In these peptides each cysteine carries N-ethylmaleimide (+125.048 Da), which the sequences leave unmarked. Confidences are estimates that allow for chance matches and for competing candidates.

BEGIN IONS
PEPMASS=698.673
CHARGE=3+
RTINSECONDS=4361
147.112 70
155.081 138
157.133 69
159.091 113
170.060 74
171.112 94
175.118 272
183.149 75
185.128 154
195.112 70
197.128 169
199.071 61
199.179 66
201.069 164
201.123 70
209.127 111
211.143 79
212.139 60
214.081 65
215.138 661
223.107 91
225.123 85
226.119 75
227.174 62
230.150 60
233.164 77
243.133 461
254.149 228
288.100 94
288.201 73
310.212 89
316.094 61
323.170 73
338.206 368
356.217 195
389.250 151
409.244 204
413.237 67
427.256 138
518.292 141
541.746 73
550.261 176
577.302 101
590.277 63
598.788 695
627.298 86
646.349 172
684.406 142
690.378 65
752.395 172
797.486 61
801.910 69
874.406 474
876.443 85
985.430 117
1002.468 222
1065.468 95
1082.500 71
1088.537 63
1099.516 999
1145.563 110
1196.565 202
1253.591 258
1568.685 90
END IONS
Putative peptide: EIIAVSCGPPQCQETIR, probability 99%
Chemical formula: C89H144N24O30S2
Intensity explained: 73%
Bond coverage: 14 of 16
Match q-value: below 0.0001
Protein's organism: Rattus norvegicus
Measured neutral mass: 2092.997 Da
Peak identities:
mz,ion
155.08,GP internal
157.13,IA-CO internal
171.11,AV internal
175.12,y(1)+
185.13,IA internal
195.11,PP internal
199.18,II-CO internal
215.14,a(2)+
225.12,b(2)-H2O+
226.12,PQ internal
227.17,II internal
243.13,b(2)+
288.10,SC-CO internal
288.20,y(2)+
316.09,SC internal
323.17,PPQ internal
338.21,b(3)-H2O+
356.22,b(3)+
389.25,y(3)+
409.24,b(4)-H2O+
427.26,b(4)+
518.29,y(4)+
541.75,y(8)-NH3++
550.26,y(8)++
590.28,y(9)-NH3++
598.79,y(9)++
627.30,y(10)++
646.35,y(5)+
874.41,y(6)+
985.43,y(7)-NH3+
1002.47,y(7)+
1082.50,y(8)-NH3+
1099.52,y(8)+
1196.57,y(9)+
1253.59,y(10)+
1568.69,y(12)+

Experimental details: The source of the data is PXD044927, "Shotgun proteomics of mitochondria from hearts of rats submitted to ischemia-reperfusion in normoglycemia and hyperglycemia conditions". Species sampled: Rattus norvegicus. Recorded for this sample: material: cardiac mitochondria; treatment: ex vivo ischemia-reperfusion; medium: hyperglycemic Krebs-Henseleit buffer. Cleaved with trypsin. Instrument used: Q Exactive HF.